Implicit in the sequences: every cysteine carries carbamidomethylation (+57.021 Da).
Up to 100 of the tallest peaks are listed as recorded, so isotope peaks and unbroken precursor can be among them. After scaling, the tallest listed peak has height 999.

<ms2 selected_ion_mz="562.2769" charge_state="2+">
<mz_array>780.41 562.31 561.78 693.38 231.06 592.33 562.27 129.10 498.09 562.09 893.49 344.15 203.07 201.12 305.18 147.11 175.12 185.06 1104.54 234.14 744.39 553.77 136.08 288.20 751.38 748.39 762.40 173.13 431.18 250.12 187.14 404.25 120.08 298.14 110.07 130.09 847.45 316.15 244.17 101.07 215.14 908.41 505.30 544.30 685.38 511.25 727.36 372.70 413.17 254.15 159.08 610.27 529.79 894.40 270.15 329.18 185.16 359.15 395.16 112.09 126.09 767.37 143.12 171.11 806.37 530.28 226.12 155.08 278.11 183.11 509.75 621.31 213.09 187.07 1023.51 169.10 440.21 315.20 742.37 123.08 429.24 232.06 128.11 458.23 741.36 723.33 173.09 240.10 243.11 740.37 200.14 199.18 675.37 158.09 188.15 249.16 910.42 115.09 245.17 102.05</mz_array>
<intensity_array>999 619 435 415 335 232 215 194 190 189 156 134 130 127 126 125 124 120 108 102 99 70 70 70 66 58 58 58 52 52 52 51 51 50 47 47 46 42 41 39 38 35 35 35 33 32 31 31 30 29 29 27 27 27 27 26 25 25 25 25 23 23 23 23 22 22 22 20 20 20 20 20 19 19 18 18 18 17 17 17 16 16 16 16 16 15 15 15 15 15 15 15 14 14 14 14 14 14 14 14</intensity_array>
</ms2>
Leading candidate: DDLSTSTVASK - 0.99
PTMs: none
Matched intensity: 49%
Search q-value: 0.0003
Protein match: Uncharacterized protein At1g27050-like (LOC142178427, A0AC58U397)
Residues: 137-147
Labelled peaks: y8 = 780.41, y7 = 693.38, b2 = 231.06, y6 = 592.33, y1-18 = 129.10, y9 = 893.49, b3 = 344.15, a2 = 203.07, int LS = 201.12, y3 = 305.18, y1 = 147.11, y2 = 234.14, p-17^2 = 553.77, y8-18 = 762.40, int LS-28 = 173.13, b4 = 431.18, y4 = 404.25, y1-17 = 130.09, a3 = 316.15, y5 = 505.30, b4-18 = 413.17, int AS = 159.08, int VA-28 = 143.12, int VA = 171.11, int LS-18 = 183.11, b2 iso1 = 232.06, y7-18 = 675.37

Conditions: The analysed material came from Nicotiana benthamiana. The study isolates plant Cajal bodies from Nicotiana benthamiana leaves by fluorescence-activated nuclei and particle sorting of coilin-GFP-labelled particles and profiles them by label-free proteomics against nuclear input and negative-control samples. TurboID proximity labelling with Cajal body proteins as baits, against free TurboID, complements the isolated proteome. The deposited runs are search-engine peak list partitions, each pooling spectra from all samples of one experiment. Sample conditions: material: leaf nuclear fractions and isolated Cajal bodies; extract: fluorescence-activated sorted nuclei and particles, crosslink reversed; method: label-free, Orbitrap Exploris 480, top20 HCD; pooled peak list. Proteolysis was carried out with trypsin. Fragment m/z values are singly charged equivalents where a charge could be assigned, and as recorded otherwise.